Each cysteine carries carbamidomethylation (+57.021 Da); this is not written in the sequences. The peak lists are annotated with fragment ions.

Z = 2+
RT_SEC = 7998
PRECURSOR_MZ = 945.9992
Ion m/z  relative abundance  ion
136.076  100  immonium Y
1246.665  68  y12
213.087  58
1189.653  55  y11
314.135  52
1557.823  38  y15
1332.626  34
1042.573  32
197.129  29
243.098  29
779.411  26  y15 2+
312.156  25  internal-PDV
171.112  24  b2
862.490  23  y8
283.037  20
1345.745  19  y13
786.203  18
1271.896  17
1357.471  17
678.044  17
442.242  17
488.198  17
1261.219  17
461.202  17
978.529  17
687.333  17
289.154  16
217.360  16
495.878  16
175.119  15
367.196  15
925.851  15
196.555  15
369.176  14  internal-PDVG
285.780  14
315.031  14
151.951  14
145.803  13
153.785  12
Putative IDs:
1) VAYPDVGPVMLLSESSVK (probable, 90%)
Chemical formula: C85H139N19O27S
Calculated mass: 1889.9809 Da
Precursor error: +1.6 ppm
Intensity explained: 39%
Cleavages seen: 6 of 17
Protein: Mitochondrial amidoxime reducing component 1 (marc1, A0A671WUN7)
Protein positions: 197-214
Precursor neutral mass: 1889.984 Da
Order not shown by the fragments: V1-A2, P4-D5, P8-M10, L11-K18

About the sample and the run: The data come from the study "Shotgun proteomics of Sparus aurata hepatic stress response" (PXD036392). Source species: Sparus aurata. Digestion protease: trypsin. The instrument was Q Exactive.